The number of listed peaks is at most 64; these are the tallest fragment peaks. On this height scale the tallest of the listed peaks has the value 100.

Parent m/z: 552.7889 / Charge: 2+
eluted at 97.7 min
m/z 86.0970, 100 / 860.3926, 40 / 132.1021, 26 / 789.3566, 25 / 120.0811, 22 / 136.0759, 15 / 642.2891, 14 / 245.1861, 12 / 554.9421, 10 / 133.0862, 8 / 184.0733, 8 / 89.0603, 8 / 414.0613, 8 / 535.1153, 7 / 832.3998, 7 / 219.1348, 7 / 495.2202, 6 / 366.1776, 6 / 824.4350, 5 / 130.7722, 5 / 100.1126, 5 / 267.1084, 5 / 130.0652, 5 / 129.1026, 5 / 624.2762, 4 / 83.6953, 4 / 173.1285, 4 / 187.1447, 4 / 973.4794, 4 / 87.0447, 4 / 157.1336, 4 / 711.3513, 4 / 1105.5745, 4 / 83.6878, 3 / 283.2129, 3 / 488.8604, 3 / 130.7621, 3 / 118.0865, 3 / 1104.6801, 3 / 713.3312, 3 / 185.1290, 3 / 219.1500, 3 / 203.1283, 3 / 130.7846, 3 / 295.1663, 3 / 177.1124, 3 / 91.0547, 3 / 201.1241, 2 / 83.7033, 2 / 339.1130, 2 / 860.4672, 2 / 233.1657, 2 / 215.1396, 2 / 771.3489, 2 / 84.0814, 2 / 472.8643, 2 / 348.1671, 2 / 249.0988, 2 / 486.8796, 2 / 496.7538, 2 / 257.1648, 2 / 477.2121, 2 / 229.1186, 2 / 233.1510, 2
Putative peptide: EHVEFFALL (confidence 0.99)
Elemental formula: C54H77N11O14
Calculated mass: 1103.5651 Da
Matched intensity: 62%
Source protein: Phospholipid-transporting ATPase ABCA1 (ABCA1, O95477)
Taxon: Homo sapiens
Observed mass: 1103.563 Da
Fragment matches:
* 132.1021 = y1
* 245.1861 = y2
* 267.1084 = b2
* 366.1776 = b3
* 495.2202 = b4
* 642.2891 = b5
* 789.3566 = b6
* 860.3926 = b7
* 973.4794 = b8
* 249.0988 = b2-H2O
* 348.1671 = b3-H2O
* 477.2121 = b4-H2O
* 624.2762 = b5-H2O
* 771.3489 = b6-H2O
* 832.3998 = a7
* 157.1336 = internal-AL-CO
* 185.1290 = internal-AL
* 201.1241 = internal-VE-CO
* 229.1186 = internal-VE
* 86.0970 = imm(L/I)
* 120.0811 = imm(F)

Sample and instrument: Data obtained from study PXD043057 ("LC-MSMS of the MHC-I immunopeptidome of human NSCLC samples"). The specimen is from Homo sapiens. Experimental condition: material: lung tumor tissue; clinical group: non-small cell lung carcinoma; extract: MHC class I immunoprecipitation (W6/32), eluted peptides. Proteolytic digestion was not part of the sample preparation. Acquired on orbitrap.